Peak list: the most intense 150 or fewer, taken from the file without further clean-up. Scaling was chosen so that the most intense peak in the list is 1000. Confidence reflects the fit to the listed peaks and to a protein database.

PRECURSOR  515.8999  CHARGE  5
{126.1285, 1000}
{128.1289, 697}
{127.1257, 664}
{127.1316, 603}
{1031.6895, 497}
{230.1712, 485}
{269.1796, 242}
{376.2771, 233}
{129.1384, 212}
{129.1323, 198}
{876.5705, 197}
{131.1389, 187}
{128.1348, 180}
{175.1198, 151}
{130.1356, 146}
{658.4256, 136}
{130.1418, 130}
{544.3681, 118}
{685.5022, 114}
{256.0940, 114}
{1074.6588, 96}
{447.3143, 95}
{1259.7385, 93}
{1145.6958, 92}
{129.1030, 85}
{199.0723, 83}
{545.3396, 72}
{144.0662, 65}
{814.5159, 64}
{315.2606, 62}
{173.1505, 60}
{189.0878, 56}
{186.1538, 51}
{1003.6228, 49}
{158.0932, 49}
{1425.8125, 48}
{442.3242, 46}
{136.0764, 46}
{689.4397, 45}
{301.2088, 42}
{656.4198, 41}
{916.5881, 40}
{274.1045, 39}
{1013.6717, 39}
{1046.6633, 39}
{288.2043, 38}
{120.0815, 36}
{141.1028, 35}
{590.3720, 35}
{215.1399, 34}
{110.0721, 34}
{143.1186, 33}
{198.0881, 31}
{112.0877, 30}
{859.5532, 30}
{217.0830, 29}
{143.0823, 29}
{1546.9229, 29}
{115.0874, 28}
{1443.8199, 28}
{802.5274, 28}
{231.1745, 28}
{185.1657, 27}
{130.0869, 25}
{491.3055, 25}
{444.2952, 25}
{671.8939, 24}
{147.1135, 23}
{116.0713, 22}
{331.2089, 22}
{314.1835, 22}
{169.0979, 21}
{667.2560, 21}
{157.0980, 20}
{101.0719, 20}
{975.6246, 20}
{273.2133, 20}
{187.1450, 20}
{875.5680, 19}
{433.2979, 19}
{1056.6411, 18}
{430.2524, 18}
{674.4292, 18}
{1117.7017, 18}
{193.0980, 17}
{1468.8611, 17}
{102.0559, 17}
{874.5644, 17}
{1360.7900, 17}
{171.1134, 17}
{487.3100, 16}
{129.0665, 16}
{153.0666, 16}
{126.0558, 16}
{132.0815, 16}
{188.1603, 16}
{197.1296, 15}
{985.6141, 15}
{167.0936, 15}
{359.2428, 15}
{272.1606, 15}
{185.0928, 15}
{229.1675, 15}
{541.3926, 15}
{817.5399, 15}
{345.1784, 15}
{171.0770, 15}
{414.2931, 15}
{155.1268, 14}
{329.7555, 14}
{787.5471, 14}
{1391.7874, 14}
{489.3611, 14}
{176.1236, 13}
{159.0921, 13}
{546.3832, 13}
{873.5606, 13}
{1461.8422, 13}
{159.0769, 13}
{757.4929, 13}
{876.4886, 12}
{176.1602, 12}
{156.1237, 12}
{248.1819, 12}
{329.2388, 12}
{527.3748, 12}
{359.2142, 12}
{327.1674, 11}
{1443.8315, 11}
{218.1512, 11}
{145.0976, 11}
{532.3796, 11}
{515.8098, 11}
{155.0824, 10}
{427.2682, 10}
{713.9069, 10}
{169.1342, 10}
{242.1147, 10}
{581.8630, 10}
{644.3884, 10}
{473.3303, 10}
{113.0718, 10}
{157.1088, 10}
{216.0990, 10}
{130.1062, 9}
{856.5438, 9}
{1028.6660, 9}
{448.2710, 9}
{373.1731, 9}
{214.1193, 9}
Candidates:
1. [TMT6plex]-SK[TMT6plex]IESAANTTAAAGSAAAPAK[TMT6plex] (99%)
Mods: a TMT 6/10/11-plex tag on the N-terminus, a TMT 6/10/11-plex tag on K2 and a TMT 6/10/11-plex tag on K21; Calculated monoisotopic mass: 2574.4586 Da; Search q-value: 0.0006; Protein match: Hypothetical lipoprotein (H16_B2304, Q0JYT8); Taxon: Cupriavidus necator
Peak annotations:
  376.28 y1
  447.31 y2
  544.37 y3
  787.55 b3
  916.59 b4
  1003.62 b5
  1074.66 b6
  1145.70 b7
  1259.74 b8
  1360.79 b9
  1461.84 b10
  985.61 b5-H2O
  1056.64 b6-H2O
  671.89 b9-H2O^2
  1443.82 b10-H2O
  975.62 a5
  1046.66 a6
  1117.70 a7
  102.06 imm. E
  230.17 tag ion
  126.13 reporter ion
  127.13 reporter ion
  127.13 reporter ion
  128.13 reporter ion
  128.13 reporter ion
  129.13 reporter ion
  129.14 reporter ion
  130.14 reporter ion
  130.14 reporter ion
  131.14 reporter ion
  231.17 tag ion iso1

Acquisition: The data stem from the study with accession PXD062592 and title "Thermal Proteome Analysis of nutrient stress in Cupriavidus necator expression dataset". The sample derives from Cupriavidus necator H16. Peptides were produced with trypsin as the protease. Data were collected on Q Exactive. Peaks come from MaxQuant's processed lists, in which most multiply charged fragments are given as 1+.